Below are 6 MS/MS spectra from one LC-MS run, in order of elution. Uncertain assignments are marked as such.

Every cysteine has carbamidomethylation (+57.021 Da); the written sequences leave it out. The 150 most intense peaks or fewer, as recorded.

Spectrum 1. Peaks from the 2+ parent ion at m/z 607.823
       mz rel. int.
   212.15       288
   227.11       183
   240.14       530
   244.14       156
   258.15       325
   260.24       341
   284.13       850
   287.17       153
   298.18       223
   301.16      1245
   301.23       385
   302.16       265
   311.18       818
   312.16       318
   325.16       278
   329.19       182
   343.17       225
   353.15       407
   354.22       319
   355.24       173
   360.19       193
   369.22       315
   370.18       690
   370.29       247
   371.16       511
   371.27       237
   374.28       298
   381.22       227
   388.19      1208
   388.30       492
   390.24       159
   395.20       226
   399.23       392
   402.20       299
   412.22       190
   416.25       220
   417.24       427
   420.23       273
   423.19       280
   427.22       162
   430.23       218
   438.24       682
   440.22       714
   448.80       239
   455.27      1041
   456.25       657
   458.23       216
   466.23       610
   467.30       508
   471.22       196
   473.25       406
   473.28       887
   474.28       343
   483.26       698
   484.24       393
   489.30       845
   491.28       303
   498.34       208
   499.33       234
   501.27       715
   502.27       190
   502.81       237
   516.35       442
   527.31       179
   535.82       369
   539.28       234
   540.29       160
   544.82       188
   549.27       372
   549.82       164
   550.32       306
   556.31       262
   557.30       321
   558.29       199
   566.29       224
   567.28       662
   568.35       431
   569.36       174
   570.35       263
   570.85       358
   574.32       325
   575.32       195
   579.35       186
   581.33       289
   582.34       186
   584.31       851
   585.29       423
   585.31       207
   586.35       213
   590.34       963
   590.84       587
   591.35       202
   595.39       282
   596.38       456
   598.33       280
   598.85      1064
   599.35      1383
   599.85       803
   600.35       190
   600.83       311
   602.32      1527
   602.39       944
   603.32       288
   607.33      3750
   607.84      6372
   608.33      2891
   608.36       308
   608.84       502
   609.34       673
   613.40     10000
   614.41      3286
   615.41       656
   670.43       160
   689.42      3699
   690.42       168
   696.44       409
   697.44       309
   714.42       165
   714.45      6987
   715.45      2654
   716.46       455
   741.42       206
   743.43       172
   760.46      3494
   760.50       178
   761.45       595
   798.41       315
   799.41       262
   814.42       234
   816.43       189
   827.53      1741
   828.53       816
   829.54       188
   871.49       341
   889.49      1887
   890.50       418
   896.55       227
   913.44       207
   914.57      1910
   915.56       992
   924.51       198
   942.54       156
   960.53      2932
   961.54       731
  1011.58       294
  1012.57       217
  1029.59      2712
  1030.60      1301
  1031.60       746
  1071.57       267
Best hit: DNGGQELIVAAK, 90%
Fragment annotation: b2-H2O (212.15); y4 (388.19); b5-NH3 (455.27); y5 (501.27); y5 isotope (502.27); b6-NH3 (584.31); b6-NH3 isotope (585.29); precursor-H2O 2+ (598.85); b7-H2O (696.44); b7 (714.45); b7 isotope (715.45); b8 (827.53); b8 isotope (828.53); y8 (871.49)

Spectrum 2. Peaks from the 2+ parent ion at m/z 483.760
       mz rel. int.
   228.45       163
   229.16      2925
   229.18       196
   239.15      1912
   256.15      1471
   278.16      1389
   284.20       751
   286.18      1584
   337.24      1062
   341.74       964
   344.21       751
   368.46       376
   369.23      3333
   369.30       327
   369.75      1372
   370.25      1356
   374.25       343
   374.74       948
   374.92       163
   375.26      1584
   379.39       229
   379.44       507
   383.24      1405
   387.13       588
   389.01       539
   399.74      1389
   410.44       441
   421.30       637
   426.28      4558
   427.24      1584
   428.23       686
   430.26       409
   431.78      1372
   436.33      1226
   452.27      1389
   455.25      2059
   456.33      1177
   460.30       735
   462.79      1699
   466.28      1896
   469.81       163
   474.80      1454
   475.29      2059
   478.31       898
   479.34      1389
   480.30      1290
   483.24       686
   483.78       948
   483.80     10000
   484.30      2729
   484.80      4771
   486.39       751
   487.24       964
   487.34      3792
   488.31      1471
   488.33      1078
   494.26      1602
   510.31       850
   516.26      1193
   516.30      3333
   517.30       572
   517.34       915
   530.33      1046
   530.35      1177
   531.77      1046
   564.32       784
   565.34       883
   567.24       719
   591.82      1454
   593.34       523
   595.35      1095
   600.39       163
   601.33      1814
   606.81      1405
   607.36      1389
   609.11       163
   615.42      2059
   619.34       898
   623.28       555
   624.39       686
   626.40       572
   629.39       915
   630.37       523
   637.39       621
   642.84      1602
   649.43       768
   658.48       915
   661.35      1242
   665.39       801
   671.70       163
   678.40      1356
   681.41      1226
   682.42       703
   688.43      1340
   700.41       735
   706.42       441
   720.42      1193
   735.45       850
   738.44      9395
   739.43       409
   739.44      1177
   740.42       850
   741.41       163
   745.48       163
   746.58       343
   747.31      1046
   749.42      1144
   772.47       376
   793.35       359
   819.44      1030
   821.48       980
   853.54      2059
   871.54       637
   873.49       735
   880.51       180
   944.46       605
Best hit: unidentified

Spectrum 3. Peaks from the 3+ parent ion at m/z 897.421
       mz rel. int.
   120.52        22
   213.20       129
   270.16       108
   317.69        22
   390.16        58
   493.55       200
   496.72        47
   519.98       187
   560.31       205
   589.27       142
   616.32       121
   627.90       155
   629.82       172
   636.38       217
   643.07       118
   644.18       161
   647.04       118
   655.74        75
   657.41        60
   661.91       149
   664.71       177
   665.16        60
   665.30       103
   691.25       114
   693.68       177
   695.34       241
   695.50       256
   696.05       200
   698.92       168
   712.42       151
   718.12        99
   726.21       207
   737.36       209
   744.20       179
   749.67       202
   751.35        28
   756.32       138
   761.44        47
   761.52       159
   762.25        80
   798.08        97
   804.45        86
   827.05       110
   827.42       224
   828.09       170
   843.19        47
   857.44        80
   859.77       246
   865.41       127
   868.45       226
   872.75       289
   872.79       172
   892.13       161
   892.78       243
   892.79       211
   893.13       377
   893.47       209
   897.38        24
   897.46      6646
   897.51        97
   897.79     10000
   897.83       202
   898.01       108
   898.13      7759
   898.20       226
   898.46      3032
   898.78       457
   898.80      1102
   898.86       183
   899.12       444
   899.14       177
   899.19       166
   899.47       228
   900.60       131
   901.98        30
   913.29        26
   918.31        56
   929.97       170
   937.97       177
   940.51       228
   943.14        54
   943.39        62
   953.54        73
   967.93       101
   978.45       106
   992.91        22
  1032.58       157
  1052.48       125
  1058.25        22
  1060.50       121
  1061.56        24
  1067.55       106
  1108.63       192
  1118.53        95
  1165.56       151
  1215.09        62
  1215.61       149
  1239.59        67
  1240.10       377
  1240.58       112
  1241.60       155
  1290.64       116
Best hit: unknown

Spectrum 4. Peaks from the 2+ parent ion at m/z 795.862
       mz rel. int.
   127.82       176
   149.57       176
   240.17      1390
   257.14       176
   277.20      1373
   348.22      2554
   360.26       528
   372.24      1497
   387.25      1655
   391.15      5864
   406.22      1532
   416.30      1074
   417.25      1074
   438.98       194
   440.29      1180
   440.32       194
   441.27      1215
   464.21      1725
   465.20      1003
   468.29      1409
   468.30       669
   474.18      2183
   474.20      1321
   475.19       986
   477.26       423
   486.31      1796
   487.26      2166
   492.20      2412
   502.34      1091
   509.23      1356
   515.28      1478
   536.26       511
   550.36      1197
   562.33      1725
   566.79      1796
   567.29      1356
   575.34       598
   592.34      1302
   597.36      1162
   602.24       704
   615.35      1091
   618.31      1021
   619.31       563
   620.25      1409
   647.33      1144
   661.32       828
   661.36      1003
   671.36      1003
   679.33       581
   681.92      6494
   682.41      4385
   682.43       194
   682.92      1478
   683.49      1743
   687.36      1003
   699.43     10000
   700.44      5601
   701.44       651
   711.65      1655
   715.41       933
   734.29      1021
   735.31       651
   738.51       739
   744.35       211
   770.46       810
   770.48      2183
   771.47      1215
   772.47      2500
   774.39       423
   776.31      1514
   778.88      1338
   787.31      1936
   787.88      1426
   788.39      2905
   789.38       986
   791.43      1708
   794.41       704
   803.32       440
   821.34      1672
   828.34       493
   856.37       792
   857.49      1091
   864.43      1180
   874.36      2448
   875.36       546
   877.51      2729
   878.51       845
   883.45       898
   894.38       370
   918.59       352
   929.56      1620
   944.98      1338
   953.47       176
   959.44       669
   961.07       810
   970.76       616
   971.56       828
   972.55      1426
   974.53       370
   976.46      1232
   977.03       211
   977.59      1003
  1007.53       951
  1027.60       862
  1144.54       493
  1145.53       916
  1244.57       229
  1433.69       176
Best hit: not identified

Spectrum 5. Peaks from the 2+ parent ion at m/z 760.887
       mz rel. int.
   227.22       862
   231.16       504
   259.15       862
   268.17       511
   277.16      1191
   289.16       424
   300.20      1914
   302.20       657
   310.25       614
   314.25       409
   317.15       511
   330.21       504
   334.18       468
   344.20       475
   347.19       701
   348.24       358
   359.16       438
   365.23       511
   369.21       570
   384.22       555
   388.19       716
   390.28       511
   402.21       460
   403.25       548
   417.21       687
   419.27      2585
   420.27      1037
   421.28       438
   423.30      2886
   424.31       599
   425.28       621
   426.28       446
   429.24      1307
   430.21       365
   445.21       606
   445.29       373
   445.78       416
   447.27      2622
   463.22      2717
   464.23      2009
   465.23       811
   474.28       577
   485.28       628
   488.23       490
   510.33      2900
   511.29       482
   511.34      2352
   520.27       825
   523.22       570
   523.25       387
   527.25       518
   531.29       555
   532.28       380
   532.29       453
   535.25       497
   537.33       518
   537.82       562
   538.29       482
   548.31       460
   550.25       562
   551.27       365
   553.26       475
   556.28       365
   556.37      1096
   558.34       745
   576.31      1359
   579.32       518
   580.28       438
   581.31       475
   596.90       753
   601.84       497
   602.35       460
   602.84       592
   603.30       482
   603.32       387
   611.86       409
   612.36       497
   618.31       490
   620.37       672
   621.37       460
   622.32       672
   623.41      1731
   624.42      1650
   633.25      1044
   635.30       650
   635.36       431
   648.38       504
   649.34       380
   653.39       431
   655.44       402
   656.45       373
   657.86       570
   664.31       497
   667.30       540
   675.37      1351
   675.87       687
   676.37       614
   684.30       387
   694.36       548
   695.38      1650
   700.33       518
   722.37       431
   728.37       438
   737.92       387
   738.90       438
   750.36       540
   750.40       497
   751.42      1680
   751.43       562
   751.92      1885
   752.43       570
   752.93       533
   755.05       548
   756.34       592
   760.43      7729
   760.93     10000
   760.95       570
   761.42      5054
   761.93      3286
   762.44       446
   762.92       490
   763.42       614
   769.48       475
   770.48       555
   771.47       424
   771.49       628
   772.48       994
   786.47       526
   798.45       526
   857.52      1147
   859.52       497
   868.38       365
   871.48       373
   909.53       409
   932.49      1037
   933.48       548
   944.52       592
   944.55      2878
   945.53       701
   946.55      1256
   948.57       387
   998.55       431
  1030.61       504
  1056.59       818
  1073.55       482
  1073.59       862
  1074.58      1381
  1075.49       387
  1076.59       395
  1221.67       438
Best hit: unassigned

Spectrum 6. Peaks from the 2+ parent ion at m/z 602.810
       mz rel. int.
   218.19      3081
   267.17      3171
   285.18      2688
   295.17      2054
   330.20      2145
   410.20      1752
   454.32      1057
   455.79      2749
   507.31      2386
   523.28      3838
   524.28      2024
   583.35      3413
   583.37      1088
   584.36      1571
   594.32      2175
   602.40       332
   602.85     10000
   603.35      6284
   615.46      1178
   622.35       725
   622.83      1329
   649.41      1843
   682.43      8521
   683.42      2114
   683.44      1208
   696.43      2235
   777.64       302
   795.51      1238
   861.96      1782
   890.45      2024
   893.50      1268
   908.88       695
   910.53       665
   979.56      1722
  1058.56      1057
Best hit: none found

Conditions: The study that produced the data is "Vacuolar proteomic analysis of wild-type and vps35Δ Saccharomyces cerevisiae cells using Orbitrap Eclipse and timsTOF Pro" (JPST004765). The sample originates from Saccharomyces cerevisiae. Vacuoles isolated from stationary-phase yeast cells; label-free LC-MS/MS acquired on Orbitrap Eclipse and timsTOF Pro for cross-validation. The sample: strain: BY4741; material: isolated vacuoles; genotype: vps35 deletion; time: stationary phase. Protease: trypsin. Low-resolution MS/MS; allow 0.5 m/z on fragment masses.